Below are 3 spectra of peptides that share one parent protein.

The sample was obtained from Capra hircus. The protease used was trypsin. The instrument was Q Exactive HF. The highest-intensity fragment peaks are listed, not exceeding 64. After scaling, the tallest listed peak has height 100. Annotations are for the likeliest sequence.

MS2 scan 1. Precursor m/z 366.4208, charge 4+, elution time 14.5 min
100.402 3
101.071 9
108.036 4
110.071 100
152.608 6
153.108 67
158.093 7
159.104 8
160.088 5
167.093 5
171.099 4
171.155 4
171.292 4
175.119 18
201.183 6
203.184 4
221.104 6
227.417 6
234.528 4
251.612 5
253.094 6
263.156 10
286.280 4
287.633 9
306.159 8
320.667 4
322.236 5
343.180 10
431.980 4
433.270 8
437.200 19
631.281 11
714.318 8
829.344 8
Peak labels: [(101.07, "Imm-Q"), (110.07, "Imm-H"), (158.09, "y1-NH3"), (175.12, "y1"), (253.09, "internal HD"), (287.63, "y4++"), (306.16, "y2"), (343.18, "b3++"), (433.27, "b1"), (437.20, "y3"), (631.28, "y5"), (714.32, "y6-CH4SO"), (829.34, "y7-CH4SO")]
Rank 1: (+304.21)-QHDM(+15.99)GHMMR, very strong, 99%

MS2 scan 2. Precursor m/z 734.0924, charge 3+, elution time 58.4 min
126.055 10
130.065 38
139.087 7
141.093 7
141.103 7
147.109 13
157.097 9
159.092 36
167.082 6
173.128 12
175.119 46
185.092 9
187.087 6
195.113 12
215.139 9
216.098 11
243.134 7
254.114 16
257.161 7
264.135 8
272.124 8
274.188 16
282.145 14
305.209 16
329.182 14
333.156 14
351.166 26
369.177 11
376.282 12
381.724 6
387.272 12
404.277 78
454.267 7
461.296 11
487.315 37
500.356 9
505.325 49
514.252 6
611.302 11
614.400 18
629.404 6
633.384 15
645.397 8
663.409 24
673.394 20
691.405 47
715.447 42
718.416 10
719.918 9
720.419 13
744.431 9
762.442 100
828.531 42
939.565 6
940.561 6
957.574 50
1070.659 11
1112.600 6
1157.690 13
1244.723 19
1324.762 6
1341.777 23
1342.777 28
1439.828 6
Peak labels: [(157.10, "internal PS-CO"), (159.09, "Imm-W"), (167.08, "internal PS-H2O"), (175.12, "y1"), (185.09, "internal PS"), (195.11, "internal PP"), (215.14, "internal LT"), (216.10, "internal TN"), (243.13, "internal IE"), (254.11, "internal PSS-H2O"), (257.16, "y2-NH3"), (264.14, "internal PPS-H2O"), (272.12, "internal PSS"), (274.19, "y2"), (282.15, "internal PPS"), (329.18, "internal LTN"), (369.18, "internal PPSS"), (376.28, "a1"), (387.27, "y3"), (404.28, "b1"), (487.32, "b2-H2O"), (500.36, "y4"), (505.33, "b2"), (514.25, "internal PSSIE"), (611.30, "internal PPSSIE"), (614.40, "y5"), (663.41, "a3"), (673.39, "b3-H2O"), (691.41, "b3"), (715.45, "y6"), (719.92, "y13++"), (720.42, "y13++ isotope"), (744.43, "b4-H2O"), (762.44, "b4"), (828.53, "y7"), (939.57, "y8-H2O"), (940.56, "y8-H2O isotope"), (957.57, "y8"), (1070.66, "y9"), (1112.60, "b8-H2O"), (1157.69, "y10"), (1244.72, "y11"), (1341.78, "y12"), (1342.78, "y12 isotope")]
Rank 1: (+304.21)-VTWAPPSSIELTNLLVR, very strong, 99%

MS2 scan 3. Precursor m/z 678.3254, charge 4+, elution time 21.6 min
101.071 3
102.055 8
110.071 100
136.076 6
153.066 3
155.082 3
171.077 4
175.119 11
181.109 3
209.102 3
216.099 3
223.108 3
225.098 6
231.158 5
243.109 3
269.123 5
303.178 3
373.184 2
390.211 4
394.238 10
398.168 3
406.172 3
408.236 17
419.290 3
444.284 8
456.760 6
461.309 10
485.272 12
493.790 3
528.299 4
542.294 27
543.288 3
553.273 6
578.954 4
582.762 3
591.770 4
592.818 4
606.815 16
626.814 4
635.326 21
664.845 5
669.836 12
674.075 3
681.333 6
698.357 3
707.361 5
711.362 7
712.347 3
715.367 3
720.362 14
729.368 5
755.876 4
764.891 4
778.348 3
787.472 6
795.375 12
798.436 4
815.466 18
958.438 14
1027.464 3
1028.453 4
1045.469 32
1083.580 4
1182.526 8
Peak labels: [(101.07, "Imm-Q"), (102.06, "Imm-E"), (110.07, "Imm-H"), (136.08, "Imm-Y"), (155.08, "internal PG"), (175.12, "y1"), (181.11, "internal AH-CO"), (209.10, "internal AH"), (216.10, "internal SQ"), (225.10, "internal HS"), (231.16, "b1++"), (243.11, "internal NQ"), (269.12, "internal PGN"), (303.18, "y2"), (373.18, "y3-NH3"), (390.21, "y3"), (398.17, "internal EPGN"), (406.17, "internal YNQ"), (408.24, "b5++"), (456.76, "b6++"), (461.31, "b1"), (485.27, "b7++"), (542.29, "b8++"), (553.27, "y4"), (582.76, "y9-H2O++"), (591.77, "y9++"), (606.82, "b9++"), (626.81, "b10-NH3++"), (635.33, "b10++"), (669.84, "b11-H2O++"), (674.08, "precursor-NH3++++"), (681.33, "y5"), (720.36, "b12-H2O++"), (729.37, "b12++"), (755.88, "b13-H2O++"), (764.89, "b13++"), (778.35, "y6-NH3"), (787.47, "a5"), (795.38, "y6"), (798.44, "b5-NH3"), (815.47, "b5"), (958.44, "y7"), (1027.46, "y8-H2O"), (1028.45, "y8-NH3"), (1045.47, "y8"), (1083.58, "b8"), (1182.53, "y9")]
Rank 1: (+304.21)-RPGAEPGNEGSTAHSYNQYSQR, very strong, 99%

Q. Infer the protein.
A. Fibronectin (FN1, A0A8C2PDG4).